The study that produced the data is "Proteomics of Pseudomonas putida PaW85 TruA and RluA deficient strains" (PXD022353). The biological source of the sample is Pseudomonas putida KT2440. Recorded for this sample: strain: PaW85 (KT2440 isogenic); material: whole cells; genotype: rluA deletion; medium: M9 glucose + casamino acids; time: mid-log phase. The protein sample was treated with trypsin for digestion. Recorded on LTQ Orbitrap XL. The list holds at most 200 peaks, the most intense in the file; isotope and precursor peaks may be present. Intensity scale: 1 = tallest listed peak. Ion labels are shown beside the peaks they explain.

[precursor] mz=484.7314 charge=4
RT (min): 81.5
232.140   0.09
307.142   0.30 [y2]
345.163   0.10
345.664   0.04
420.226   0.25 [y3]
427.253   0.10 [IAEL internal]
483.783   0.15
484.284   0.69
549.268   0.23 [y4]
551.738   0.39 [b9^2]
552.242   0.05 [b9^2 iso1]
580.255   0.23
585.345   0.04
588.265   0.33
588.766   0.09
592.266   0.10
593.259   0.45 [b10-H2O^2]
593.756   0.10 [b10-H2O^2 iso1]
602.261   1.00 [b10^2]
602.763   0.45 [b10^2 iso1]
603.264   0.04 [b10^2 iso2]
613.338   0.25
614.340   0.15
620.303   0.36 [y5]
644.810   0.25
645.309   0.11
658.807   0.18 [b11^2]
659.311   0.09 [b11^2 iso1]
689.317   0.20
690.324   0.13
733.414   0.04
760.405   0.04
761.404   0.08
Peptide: SEDREERAETIAELC(cam)K (90%)
Modifications: carbamidomethylation on C15
Precursor mass error: -2.0 ppm
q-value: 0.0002
Organism: Pseudomonas putida
Likely interfering peptide: GRAGTGLFPTGSDGR, 3+, precursor 483.58. Ions: y2 232.140, y6 592.266, b7 613.338, y7 689.317, b8 760.405